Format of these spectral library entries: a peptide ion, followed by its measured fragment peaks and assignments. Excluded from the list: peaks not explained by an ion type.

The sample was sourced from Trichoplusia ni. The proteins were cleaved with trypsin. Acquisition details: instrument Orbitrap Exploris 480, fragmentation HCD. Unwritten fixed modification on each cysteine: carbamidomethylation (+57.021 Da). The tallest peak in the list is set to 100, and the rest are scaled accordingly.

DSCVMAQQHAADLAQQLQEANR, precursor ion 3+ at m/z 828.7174
<pre>
• 133.0441 = 83 imm. C(cam)
• 175.0730 = 20 a_2
• 175.1205 = 22 y_1
• 232.1133 = 26 internal CV-CO
• 260.1087 = 21 internal CV
• 289.1643 = 23 y_2
• 345.0889 = 75 b_3-H2O
• 360.2016 = 35 y_3
• 363.0992 = 65 b_3
• 462.1699 = 26 b_4
• 484.7535 = 19 y_8-H2O++
• 489.2449 = 48 y_4
• 617.3046 = 100 y_5
• 730.3901 = 96 y_6
• 782.9002 = 17 y_14++
• 841.4257 = 26 y_7-NH3
• 858.4480 = 69 y_7
• 946.4833 = 20 y_17++
• 969.4839 = 21 y_8-NH3
• 986.5088 = 68 y_8
• 1003.4879 = 17 y_18-NH3++
• 1011.9978 = 37 y_18++
• 1057.5460 = 51 y_9
• 1061.5394 = 22 y_19++
• 1170.6323 = 25 y_10
• 1285.6587 = 23 y_11
• 1314.5303 = 40 b_12
• 1356.6952 = 37 y_12
• 1564.7974 = 21 y_14
</pre>
Reliability: confident, 99%

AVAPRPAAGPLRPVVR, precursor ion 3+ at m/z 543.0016
<pre>
• 143.1190 = 81 a_2
• 158.0936 = 5 y_1-NH3
• 171.1140 = 64 b_2
• 175.1202 = 63 y_1
• 242.1514 = 8 b_3
• 410.2668 = 7 y_7-NH3++
• 462.6238 = 19 y_13+++
• 470.3114 = 37 y_4
• 486.3046 = 6 y_14+++
• 486.6387 = 9 y_14+++ isotope
• 495.3047 = 6 b_5
• 537.0012 = 6 prec-H2O+++
• 537.3338 = 13 prec-NH3+++
• 566.8546 = 50 y_11++
• 579.3515 = 17 b_12++
• 609.3841 = 7 y_5-NH3
• 627.8838 = 5 b_13++
• 636.3943 = 10 y_12-NH3++
• 677.4144 = 12 b_14++
• 684.9197 = 95 y_13-NH3++
• 720.4384 = 100 y_14-NH3++
• 722.4722 = 5 y_6-NH3
• 726.9496 = 25 b_15++
• 727.4492 = 28 b_15++ isotope
• 769.9734 = 8 y_15-NH3++
• 791.4565 = 20 b_9
• 876.5463 = 5 y_8-NH3
• 1115.6771 = 6 y_11-NH3
</pre>
Reliability: confident, 99%

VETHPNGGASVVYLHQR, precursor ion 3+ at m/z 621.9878
<pre>
• 136.0766 = 30 imm. Y
• 175.1201 = 16 y_1
• 201.1244 = 6 a_2
• 211.1202 = 6 internal TH-CO
• 220.6231 = 11 y_3++
• 229.1196 = 8 b_2
• 239.1152 = 7 internal TH
• 277.1660 = 9 y_4++
• 303.1792 = 15 y_2
• 358.6972 = 15 y_5++
• 408.2316 = 12 y_6++
• 439.2318 = 8 a_4
• 440.2386 = 46 y_3
• 466.7170 = 14 b_10-H2O++
• 467.2257 = 16 b_4
• 553.3237 = 45 y_4
• 699.3702 = 21 y_13++
• 716.3885 = 100 y_5
• 792.3687 = 7 b_8
• 815.4573 = 63 y_6
• 863.4053 = 19 b_9
• 914.5245 = 10 y_7
• 932.4267 = 35 b_10-H2O
• 950.4379 = 37 b_10
• 1001.5600 = 11 y_8
• 1021.5135 = 6 a_11
• 1031.4982 = 14 b_11-H2O
• 1049.5067 = 30 b_11
• 1148.5754 = 15 b_12
• 1186.6387 = 8 y_11
• 1311.6429 = 6 b_13
</pre>
Reliability: confident, 99%

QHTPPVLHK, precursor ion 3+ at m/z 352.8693
<pre>
• 129.1031 = 24 y_1-H2O
• 130.0871 = 19 y_1-NH3
• 147.1136 = 23 y_1
• 223.1565 = 28 internal LH-CO
• 248.1157 = 28 b_2-H2O
• 249.0997 = 43 b_2-NH3
• 251.1515 = 100 internal LH
• 266.1263 = 35 b_2
• 266.1624 = 54 y_2-H2O
• 284.1733 = 97 y_2
• 349.1636 = 34 b_3-H2O
• 350.1472 = 52 b_3-NH3
• 350.2202 = 20 internal VLH
• 367.1747 = 30 b_3
• 397.2578 = 83 y_3
• 447.2016 = 15 b_4-NH3
• 447.2749 = 13 internal PVLH
• 496.3266 = 42 y_4
• 593.3805 = 59 y_5
</pre>
Reliability: confident, 99%

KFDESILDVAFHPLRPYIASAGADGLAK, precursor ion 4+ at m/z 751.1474
<pre>
• 120.0817 = 22 imm. F
• 129.1032 = 91 y_1-H2O
• 130.0874 = 19 y_1-NH3
• 147.1136 = 14 y_1
• 218.1515 = 17 y_2
• 263.1040 = 10 internal FD
• 332.1138 = 10 internal DES
• 388.2588 = 25 y_4
• 631.3448 = 19 y_7
• 720.3634 = 12 b_6
• 746.9054 = 14 prec-NH3++++
• 800.4534 = 100 y_16++
• 810.1026 = 12 b_22+++
• 833.4500 = 9 b_7
• 868.9830 = 11 y_17++
• 869.4799 = 21 y_17++ isotope
• 891.1275 = 12 b_25+++
• 942.5201 = 27 y_18++
• 948.4726 = 36 b_8
• 978.0399 = 20 y_19++
• 1027.5726 = 15 y_20++
• 1085.0808 = 26 y_21++
• 1118.5878 = 9 b_10
• 1141.6315 = 33 y_22++
• 1233.6479 = 12 y_13
• 1265.6449 = 9 b_11
• 1266.6398 = 13 b_11 isotope
</pre>
Reliability: confident, 99%